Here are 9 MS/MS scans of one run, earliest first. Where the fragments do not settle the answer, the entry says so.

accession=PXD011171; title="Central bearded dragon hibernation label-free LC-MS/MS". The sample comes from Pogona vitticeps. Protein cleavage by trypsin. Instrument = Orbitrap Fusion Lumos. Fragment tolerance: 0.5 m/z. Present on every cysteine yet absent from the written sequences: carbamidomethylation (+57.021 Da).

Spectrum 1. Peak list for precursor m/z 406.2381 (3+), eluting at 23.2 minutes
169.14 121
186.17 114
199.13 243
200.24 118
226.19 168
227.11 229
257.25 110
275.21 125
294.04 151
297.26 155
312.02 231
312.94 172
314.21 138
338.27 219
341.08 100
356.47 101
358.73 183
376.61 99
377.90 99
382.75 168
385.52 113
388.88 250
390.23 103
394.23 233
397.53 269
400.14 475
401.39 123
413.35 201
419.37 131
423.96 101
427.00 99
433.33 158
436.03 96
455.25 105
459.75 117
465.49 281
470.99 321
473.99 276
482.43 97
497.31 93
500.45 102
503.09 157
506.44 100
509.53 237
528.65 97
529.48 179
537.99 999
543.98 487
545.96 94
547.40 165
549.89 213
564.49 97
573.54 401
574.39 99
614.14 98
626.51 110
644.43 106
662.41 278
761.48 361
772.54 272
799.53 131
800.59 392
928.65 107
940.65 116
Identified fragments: {"y2+": 275.21, "y4+": 433.33, "y6+": 662.41, "y7+": 761.48, "y9++": 473.99, "y10++": 509.53, "y11++": 537.99, "y12++": 573.54, "prec-H2O+++": 400.14}
First choice: AAGAGKVTKSAQK
Confidence: 0.98
Lower-ranked matches: none found
Modifications: none; Elemental formula: C51H93N17O17; Precursor error: -0.9 ppm

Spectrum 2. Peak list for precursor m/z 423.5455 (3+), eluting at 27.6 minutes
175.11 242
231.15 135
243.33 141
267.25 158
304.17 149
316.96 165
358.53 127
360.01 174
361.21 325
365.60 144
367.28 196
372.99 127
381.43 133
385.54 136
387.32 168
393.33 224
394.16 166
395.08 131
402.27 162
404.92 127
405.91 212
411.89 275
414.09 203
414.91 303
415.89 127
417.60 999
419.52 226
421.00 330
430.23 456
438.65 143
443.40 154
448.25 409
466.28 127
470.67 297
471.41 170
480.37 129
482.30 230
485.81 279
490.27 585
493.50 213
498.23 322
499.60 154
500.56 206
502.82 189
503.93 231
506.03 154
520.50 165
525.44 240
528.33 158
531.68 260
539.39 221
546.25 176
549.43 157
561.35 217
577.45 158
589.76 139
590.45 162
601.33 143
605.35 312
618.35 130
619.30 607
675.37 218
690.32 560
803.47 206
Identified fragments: {"y1+": 175.11, "y3+": 361.21, "y4+": 490.27, "y5+": 619.30, "y6+": 690.32, "y7+": 803.47, "y7++": 402.27, "y8++": 470.67, "b4+": 466.28, "b4-H2O+": 448.25, "b5-H2O+ or y10-H2O++": 561.35, "prec-H2O+++": 417.60}
First choice: EAKHIAEEADR
Confidence: 0.95
Lower-ranked matches: none found
Modifications: none; Elemental formula: C52H85N17O20; Precursor error: -0.8 ppm

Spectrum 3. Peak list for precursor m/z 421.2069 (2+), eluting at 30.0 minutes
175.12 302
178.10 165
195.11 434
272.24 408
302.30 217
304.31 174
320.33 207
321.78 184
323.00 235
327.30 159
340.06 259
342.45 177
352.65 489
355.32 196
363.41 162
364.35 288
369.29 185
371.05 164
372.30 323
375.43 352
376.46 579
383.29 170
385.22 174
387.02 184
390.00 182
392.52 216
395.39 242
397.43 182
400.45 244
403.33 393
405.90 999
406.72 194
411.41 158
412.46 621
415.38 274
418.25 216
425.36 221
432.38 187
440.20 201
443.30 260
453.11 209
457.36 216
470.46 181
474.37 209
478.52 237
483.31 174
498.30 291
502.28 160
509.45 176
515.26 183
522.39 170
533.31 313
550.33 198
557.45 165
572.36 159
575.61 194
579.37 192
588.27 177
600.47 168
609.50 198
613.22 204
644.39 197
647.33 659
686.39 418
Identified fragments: none
First choice: no confident match

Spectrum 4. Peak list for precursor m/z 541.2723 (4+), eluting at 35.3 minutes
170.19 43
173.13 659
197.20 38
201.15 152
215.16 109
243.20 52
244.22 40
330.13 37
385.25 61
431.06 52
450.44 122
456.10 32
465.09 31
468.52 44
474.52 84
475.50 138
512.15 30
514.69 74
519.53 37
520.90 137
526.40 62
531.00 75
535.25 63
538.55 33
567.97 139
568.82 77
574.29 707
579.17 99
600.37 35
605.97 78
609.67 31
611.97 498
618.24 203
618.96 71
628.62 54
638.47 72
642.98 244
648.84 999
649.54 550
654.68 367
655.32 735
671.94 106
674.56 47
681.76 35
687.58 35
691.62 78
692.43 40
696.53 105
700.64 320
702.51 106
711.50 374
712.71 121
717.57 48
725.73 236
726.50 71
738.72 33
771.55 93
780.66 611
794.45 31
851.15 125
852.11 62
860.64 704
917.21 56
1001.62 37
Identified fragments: none
First choice: no confident match

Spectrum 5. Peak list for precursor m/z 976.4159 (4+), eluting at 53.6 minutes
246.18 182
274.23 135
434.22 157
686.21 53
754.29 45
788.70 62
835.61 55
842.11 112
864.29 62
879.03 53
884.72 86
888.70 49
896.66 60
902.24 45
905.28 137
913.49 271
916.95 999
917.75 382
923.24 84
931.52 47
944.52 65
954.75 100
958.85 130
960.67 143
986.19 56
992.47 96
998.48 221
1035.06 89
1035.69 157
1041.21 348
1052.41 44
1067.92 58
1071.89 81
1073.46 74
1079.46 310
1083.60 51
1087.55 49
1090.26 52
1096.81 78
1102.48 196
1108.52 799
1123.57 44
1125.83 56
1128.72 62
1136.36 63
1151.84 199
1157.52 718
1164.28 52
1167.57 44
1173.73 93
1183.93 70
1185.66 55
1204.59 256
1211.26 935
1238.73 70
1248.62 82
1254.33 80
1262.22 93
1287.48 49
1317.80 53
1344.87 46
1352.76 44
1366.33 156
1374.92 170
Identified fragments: {"y14++": 913.49, "y19++": 1262.22, "y19+++": 842.11, "y20+++": 884.72, "y21++": 1374.92, "y21+++": 916.95, "y24+++": 1041.21, "y25+++": 1079.46, "y26+++": 1108.52, "y27+++": 1157.52, "y29+++": 1248.62, "b3+": 434.22, "b17-H2O++": 1087.55, "a2+": 246.18, "y2+ or b2+": 274.23, "y17++ or y26-H2O+++": 1102.48}
First choice: CLCFSDENEPQCCMMDNWRPCQPLKSREVR
Confidence: 0.90
Lower-ranked matches: none found
Modifications: only the fixed ones; Elemental formula: C158H248N50O52S7; Precursor error: +0.0 ppm

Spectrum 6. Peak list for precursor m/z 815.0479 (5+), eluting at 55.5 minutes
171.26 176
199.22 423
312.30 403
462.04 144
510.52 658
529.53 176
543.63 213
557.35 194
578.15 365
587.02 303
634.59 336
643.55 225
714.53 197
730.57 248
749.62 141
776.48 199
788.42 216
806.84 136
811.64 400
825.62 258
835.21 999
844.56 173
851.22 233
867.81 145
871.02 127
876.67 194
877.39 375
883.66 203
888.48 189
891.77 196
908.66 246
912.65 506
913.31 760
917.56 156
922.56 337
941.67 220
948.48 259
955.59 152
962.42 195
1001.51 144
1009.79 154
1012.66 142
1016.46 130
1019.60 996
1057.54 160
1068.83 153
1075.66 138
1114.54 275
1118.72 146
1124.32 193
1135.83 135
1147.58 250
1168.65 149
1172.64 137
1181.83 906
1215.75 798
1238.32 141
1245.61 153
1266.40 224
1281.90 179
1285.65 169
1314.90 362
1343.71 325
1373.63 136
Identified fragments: {"y7+": 825.62, "y8+": 922.56, "y8++": 462.04, "y9+": 1019.60, "y9++": 510.52, "y10+": 1118.72, "y11+": 1215.75, "y12+": 1343.71, "y16++": 883.66, "y20++": 1068.83, "y22++": 1181.83, "y22+++": 788.42, "y23++": 1238.32, "y24++": 1281.90, "b2+": 199.22, "b3+": 312.30, "b11++": 587.02, "y9-H2O+": 1001.51, "y21-H2O++": 1124.32, "a2+": 171.26, "b11+ or y22-H2O++": 1172.64, "prec-H2O^5": 811.64}
First choice: VVILPPSTEHVSLHSLPEIGAEHLDGKPVPPPQVQEPK
Confidence: 0.90
Lower-ranked matches: none found
Modifications: none; Elemental formula: C185H296N48O55; Precursor error: +4.7 ppm

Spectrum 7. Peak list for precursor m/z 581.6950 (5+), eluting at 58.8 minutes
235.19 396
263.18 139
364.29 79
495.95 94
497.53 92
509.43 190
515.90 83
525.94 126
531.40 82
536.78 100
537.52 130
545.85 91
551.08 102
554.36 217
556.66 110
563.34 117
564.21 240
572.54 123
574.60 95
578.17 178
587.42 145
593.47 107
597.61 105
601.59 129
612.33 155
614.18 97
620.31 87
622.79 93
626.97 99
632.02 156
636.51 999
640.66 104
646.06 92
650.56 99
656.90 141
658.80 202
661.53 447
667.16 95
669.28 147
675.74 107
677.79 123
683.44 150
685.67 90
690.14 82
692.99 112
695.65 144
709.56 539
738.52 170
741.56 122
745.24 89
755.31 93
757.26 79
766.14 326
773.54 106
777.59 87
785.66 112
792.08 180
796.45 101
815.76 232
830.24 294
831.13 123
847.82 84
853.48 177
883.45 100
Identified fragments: {"y4+": 612.33, "y5+": 683.44, "y6+": 796.45, "y7+": 853.48, "y13++": 709.56, "y14++": 766.14, "y15++": 830.24, "b2+": 263.18, "b3+": 364.29, "a2+": 235.19}
First choice: DFTPACHAAFQKLTGVVAHGLAHRYH
Confidence: 0.99
Lower-ranked matches: none found
Modifications: only the fixed ones; Elemental formula: C131H194N40O34S; Precursor error: -0.5 ppm

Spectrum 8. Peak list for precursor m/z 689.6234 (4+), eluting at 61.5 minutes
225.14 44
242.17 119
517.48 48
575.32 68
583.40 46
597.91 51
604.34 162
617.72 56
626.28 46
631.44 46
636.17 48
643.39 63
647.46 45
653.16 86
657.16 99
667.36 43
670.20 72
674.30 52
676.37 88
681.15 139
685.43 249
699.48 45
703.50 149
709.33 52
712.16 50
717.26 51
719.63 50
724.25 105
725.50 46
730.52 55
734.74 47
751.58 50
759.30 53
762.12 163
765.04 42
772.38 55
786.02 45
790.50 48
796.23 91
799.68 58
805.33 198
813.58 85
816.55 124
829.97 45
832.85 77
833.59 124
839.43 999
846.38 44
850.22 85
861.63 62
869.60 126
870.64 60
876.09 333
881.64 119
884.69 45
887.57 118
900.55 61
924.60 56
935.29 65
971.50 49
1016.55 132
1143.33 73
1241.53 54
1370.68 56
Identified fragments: {"y4+": 517.48, "y5+": 604.34, "y6+": 703.50, "y7+": 816.55, "y8+": 887.57, "y9+": 1016.55, "y15++": 900.55, "y19+++": 724.25, "y20+++": 762.12, "y21+++": 805.33, "y23+++": 881.64, "b2+": 242.17, "b6+": 643.39, "b7+": 772.38, "y8-H2O+": 869.60, "y14-H2O++": 813.58, "b2-NH3+": 225.14, "b6-NH3+": 626.28}
First choice: LQTENGELARQLEEKEALVSQLTR
Confidence: 0.98
Lower-ranked matches: none found
Modifications: none; Elemental formula: C116H199N35O42; Precursor error: +4.8 ppm

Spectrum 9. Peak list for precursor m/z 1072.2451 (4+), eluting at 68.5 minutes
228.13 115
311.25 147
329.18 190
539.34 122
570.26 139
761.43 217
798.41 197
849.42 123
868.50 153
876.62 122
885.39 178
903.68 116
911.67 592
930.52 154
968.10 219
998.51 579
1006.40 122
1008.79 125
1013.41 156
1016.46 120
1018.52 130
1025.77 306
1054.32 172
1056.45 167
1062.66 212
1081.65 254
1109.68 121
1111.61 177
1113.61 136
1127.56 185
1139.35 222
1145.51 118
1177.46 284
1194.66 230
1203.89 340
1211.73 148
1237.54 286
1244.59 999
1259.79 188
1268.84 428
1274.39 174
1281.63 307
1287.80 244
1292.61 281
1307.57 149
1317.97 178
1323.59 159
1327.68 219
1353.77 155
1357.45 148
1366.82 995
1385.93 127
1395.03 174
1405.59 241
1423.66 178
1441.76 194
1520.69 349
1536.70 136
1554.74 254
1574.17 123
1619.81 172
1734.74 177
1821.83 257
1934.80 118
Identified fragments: none
First choice: not identified